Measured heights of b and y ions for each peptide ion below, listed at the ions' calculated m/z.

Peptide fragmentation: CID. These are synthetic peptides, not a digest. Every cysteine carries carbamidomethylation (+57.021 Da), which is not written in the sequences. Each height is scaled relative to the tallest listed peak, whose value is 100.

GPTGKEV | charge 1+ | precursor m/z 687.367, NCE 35
256.129=12(b3) 313.151=13(b4) 375.224=8(y3) 432.245=16(y4)
441.246=76(b5) 533.293=6(y5) 570.288=100(b6) 630.346=2(y6)

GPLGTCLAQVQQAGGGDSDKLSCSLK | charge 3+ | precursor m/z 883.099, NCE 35
268.166=3(b3) 297.649=1(y5++) 325.187=2(b4) 347.229=1(y3)
418.239=3(y7++) 426.235=4(b5) 507.260=2(y4) 519.268=7(y9++)
576.782=1(y10++) 586.265=2(b6) 594.292=5(y5) 633.803=4(y12++)
662.314=14(y13++) 697.833=13(y14++) 699.349=6(b7) 707.376=4(y6)
761.862=8(y15++) 770.387=5(b8) 825.891=36(y16++) 835.471=6(y7)
875.425=17(y17++) 898.445=5(b9) 939.455=29(y18++) 950.498=2(y8)
974.973=69(y19++) 997.514=7(b10) 1027.502=2(b21++) 1031.515=19(y20++)
1037.530=6(y9) 1071.018=1(b22++) 1111.531=70(y21++) 1125.572=3(b11)
1151.034=1(b23++) 1152.557=4(y10) 1162.054=40(y22++) 1190.565=100(y23++)
1194.550=2(b24++) 1209.578=4(y11) 1247.107=27(y24++) 1251.092=1(b25++)
1253.631=2(b12) 1266.599=3(y12) 1323.621=10(y13) 1324.668=10(b13)
1381.689=1(b14) 1394.658=5(y14) 1522.717=1(y15) 1610.759=2(b17)
1650.775=1(y16)

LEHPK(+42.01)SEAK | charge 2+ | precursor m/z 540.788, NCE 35
218.150=18(y2) 243.134=3(b2) 351.195=11(y6++) 380.193=38(b3)
419.725=100(y7++) 432.217=3(b7++) 434.225=9(y4) 477.246=4(b4)
484.246=14(y8++) 604.330=8(y5) 647.351=6(b5) 701.383=80(y6)
734.383=3(b6) 838.442=15(y7) 863.426=33(b7) 934.463=10(b8)

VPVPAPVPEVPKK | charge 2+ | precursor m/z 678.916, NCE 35
197.128=3(b2) 296.197=12(b3) 372.261=10(y3) 447.276=12(y8++)
464.287=7(b5) 471.329=10(y4) 482.795=1(y9++) 531.321=55(y10++)
561.340=2(b6) 580.856=22(y11++) 629.382=10(y12++) 660.408=12(b7)
697.424=16(y6) 796.493=1(y7) 886.503=10(b9) 893.545=27(y8)
964.583=4(y9) 985.572=23(b10) 1061.635=100(y10) 1160.704=8(y11)
1210.719=6(b12)

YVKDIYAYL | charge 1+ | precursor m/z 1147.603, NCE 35
391.234=1(b3) 506.261=6(b4) 619.345=15(b5) 782.408=21(b6)
853.445=49(b7) 885.472=9(y7) 1016.509=100(b8)

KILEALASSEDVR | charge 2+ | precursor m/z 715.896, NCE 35
242.186=3(b2) 274.187=66(y2) 355.270=4(b3) 389.214=5(y3)
484.313=7(b4) 518.257=5(y4) 538.765=3(y10++) 555.350=12(b5)
605.289=19(y5) 651.849=4(y12++) 668.434=28(b6) 692.321=56(y6)
739.471=29(b7) 763.358=76(y7) 826.503=13(b8) 876.442=49(y8)
913.535=4(b9) 947.479=51(y9) 1042.578=5(b10) 1076.522=32(y10)
1157.605=100(b11) 1189.606=55(y11) 1256.673=5(b12) 1302.690=19(y12)

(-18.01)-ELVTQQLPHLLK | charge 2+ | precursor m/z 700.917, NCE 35
260.197=4(y2) 324.192=5(b3) 373.281=6(y3) 424.771=1(y7++)
425.239=13(b4) 488.801=2(y8++) 510.340=6(y4) 539.324=28(y9++)
553.298=11(b5) 571.322=2(b10++) 588.859=16(y10++) 607.393=100(y5)
645.401=7(y11++) 681.357=23(b6) 720.477=29(y6) 794.441=31(b7)
848.535=29(y7) 891.493=1(b8) 976.594=10(y8) 1028.552=7(b9)
1077.641=6(y9) 1141.636=12(b10) 1254.720=18(b11)

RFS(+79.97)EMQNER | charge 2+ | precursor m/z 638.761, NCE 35
273.635=2(y4++) 300.613=3(b4++) 304.177=60(b2) 366.133=1(b5++)
418.204=24(y3) 471.175=8(b3) 487.184=4(b7++) 546.263=30(y4)
551.705=7(b8++) 560.710=22(y8++) 600.218=19(b4) 677.304=56(y5)
731.258=19(b5) 806.346=100(y6) 859.317=21(b6) 973.360=43(b7)
1102.402=23(b8) 1120.413=6(y8)

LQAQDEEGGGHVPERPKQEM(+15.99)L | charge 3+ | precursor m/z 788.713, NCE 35
242.150=5(b2) 313.187=3(b3) 441.246=2(b4) 459.247=1(y7++)
556.273=3(b5) 561.744=2(b11++) 572.295=13(y9++) 611.278=2(b12++)
621.829=4(y10++) 659.805=2(b13++) 685.315=1(b6) 690.359=2(y11++)
718.869=2(y12++) 724.326=3(b14++) 747.380=2(y13++) 761.386=8(y6)
775.891=9(y14++) 802.377=1(b15++) 840.412=8(y15++) 850.903=4(b16++)
904.933=13(y16++) 914.950=3(b17++) 917.487=1(y7) 962.447=22(y17++)
985.422=3(b10) 1026.476=15(y18++) 1043.501=3(b19++) 1061.995=100(y19++)
1122.481=1(b11) 1143.583=8(y9) 1221.549=6(b12)

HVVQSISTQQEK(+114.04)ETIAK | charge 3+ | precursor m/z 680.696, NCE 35
218.150=12(y2) 237.135=29(b2) 276.150=2(b5++) 281.166=3(y5++)
331.234=10(y3) 332.692=4(b6++) 336.203=11(b3) 376.208=7(b7++)
402.235=6(y6++) 426.732=2(b8++) 432.282=27(y4) 464.262=18(b4)
466.756=4(y7++) 490.762=1(b9++) 530.785=6(y8++) 551.294=23(b5)
554.791=12(b10++) 561.324=29(y5) 594.815=6(y9++) 619.312=13(b11++)
645.338=22(y10++) 664.378=51(b6) 688.854=6(y11++) 740.381=7(b12++)
745.396=5(y12++) 751.410=24(b7) 788.912=24(y13++) 803.462=39(y6)
804.902=18(b13++) 852.457=16(b8) 855.426=8(b14++) 902.476=100(y15++)
911.968=13(b15++) 932.505=44(y7) 947.487=18(b16++) 952.010=16(y16++)
980.516=19(b9) 1060.563=37(y8) 1108.575=10(b10) 1188.622=9(y9)
1237.617=10(b11) 1289.670=5(y10) 1376.702=12(y11) 1489.786=1(y12)
1576.818=2(y13)